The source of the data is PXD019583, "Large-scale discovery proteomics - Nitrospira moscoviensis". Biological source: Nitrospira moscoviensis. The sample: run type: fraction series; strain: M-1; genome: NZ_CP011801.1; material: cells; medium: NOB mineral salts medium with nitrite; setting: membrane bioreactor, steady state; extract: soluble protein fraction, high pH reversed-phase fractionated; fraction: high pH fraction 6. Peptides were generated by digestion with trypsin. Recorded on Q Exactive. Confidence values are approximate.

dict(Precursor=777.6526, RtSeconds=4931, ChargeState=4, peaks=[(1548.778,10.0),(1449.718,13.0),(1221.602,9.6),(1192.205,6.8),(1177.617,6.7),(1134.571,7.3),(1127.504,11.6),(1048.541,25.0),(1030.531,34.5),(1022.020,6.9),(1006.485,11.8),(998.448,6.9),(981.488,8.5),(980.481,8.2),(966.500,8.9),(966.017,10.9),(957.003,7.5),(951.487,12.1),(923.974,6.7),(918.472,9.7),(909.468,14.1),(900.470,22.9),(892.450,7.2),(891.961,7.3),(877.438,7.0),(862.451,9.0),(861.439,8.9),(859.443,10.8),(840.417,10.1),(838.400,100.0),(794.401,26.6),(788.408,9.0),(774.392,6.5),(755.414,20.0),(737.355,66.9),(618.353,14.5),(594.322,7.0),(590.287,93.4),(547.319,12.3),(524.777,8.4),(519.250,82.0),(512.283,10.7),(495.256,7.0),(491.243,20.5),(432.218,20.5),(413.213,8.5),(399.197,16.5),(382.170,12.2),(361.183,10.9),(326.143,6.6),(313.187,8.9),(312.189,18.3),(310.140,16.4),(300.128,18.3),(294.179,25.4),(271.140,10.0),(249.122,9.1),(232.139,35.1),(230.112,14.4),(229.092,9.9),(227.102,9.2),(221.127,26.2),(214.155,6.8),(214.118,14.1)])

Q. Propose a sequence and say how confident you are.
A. VNGQIVDLSKPLHEDATLEPITFASAEGR [almost certain]

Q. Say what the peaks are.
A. y2 (232.14), y3 (361.18), y4 (432.22), y5 (519.25), y6 (590.29), y7 (737.36), y8 (838.40), y9 (951.49), y10 (1048.54), y10 2+ (524.78), b2 (214.12), b3 (271.14), b4 (399.20), b5 (512.28), b17 2+ (909.47), b18 2+ (966.02), b19 2+ (1030.53), b4-NH3 (382.17), b5-NH3 (495.26), b6-NH3 (594.32), b17-H2O 2+ (900.47), b18-H2O 2+ (957.00), b19-NH3 2+ (1022.02), b22-NH3 2+ (1177.62), int. TF-CO (221.13), int. EP (227.10), int. ASA (230.11), int. TF (249.12), int. PIT-H2O (294.18), int. NGQ (300.13), int. PIT (312.19), int. SKP (313.19), int. NGQI (413.21)

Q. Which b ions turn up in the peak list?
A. b2, b3, b4, b5, b17, b18 and b19.

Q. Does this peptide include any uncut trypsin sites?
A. No.

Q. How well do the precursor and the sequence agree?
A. That is an error of -3.9 ppm, since the calculated m/z is 777.6556.